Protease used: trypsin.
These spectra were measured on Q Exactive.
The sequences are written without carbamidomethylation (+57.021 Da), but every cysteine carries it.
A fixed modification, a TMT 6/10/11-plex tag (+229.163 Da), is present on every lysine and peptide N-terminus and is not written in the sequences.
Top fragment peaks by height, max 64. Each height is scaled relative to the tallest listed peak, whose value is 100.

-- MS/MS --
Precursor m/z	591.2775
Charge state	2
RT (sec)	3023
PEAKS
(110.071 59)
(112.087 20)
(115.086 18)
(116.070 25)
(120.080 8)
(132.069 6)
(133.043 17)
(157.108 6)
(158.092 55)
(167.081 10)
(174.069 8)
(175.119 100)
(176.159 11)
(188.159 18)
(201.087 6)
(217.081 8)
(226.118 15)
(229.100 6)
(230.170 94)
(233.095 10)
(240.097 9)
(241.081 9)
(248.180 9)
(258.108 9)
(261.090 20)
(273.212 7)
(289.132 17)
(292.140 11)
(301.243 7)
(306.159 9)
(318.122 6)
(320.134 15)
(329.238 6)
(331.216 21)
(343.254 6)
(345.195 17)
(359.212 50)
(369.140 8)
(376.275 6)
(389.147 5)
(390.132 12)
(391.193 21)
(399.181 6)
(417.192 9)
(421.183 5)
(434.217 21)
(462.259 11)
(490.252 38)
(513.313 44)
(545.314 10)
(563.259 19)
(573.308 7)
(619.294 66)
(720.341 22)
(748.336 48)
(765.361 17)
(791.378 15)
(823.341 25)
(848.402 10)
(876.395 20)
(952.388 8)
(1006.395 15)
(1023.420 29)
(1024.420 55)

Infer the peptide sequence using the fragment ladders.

Precursor m/z = 591.2775, charge = 2+, neutral mass = 1180.540 Da.

The y series goes from the C-terminus, and its starting value is water plus a proton (19.018):
y1 175.119: +156.101 = R
y2 306.159: +131.040 = M
y3 434.217: +128.058 = Q
y4 563.259: +129.042 = E
y6 823.341: +260.082 = a gap that fits E + M (order open)
From the last y ion up to MH+: 358.21 = E with the terminal +229.16

The b series goes from the N-terminus, and its starting value is a proton (1.007):
b1 359.212: +358.205 = E with the terminal +229.16
b2 490.252: +131.040 = M
b3 619.294: +129.042 = E
b4 748.336: +129.042 = E
b5 876.395: +128.059 = Q
Taking water and the last b ion from MH+ leaves 287.14 = a gap that fits M + R, or T + W (order open)

The peptide in the match is EMEEQMR, at 1180.542 Da by calculation.

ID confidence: 99%
Labelled peaks: 175.119 (y1) | 306.159 (y2) | 434.217 (y3) | 563.259 (y4) | 823.341 (y6) | 359.212 (b1) | 490.252 (b2) | 619.294 (b3) | 748.336 (b4) | 876.395 (b5) | 157.108 (y1-H2O) | 158.092 (y1-NH3) | 289.132 (y2-NH3) | 417.192 (y3-NH3) | 331.216 (a1) | 462.259 (a2) | 720.341 (a4) | 848.402 (a5) | 389.147 (int. EQM) | 390.132 (int. MEE) | 112.087 (imm(R-NH3)) | 230.170 (whole tag)